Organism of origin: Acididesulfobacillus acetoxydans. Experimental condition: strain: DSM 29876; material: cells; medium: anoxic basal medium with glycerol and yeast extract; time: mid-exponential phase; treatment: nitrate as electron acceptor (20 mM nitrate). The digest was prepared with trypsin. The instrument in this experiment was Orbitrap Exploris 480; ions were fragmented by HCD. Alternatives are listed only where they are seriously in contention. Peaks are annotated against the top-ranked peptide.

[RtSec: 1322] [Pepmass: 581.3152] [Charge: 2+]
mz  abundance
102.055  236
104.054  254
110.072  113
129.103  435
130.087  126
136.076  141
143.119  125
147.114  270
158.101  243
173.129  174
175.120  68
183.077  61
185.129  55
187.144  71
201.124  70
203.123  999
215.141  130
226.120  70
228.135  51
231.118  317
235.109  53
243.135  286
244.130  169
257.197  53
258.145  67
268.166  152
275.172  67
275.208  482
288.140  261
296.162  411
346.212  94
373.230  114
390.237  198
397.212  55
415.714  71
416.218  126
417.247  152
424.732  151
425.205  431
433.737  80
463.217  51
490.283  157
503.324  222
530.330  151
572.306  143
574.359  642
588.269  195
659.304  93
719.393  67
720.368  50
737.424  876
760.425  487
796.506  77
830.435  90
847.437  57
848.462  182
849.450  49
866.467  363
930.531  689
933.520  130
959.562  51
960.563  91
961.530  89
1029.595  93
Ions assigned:
  147.114 y1
  275.208 y2
  390.237 y3
  503.324 y4
  574.359 y5
  737.424 y6
  866.467 y7
  433.737 y7^2
  490.283 y8^2
  183.077 b2
  296.162 b3
  425.205 b4
  588.269 b5
  659.304 b6
  129.103 y1-H2O
  130.087 y1-NH3
  257.197 y2-H2O
  848.462 y7-H2O
  424.732 y7-H2O^2
  268.166 a3
  397.212 a4
  572.306 prec-H2O^2
  185.129 int. AL
  215.141 int. LE-CO
  235.109 int. YA
  243.135 int. LE
  244.130 int. DK
  102.055 imm. E
  136.076 imm. Y
First choice: [-17.0265]-QALEYAIDKK
ID confidence: almost certain
Theoretical neutral mass: 1160.6077 Da | Bond coverage: 8 of 9 | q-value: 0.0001 | Organism: Acididesulfobacillus acetoxydans | Precursor neutral mass: 1160.616 Da | Order not shown by the fragments: Q1-A2
Likely also present: MVGITEIAAQK, charge 2, m/z 580.82; its peaks: b2 231.118, y2 275.172, b3 288.140, y3 346.212, y4 417.247, y5 530.330, y7 760.425, y9 930.531, y10 1029.595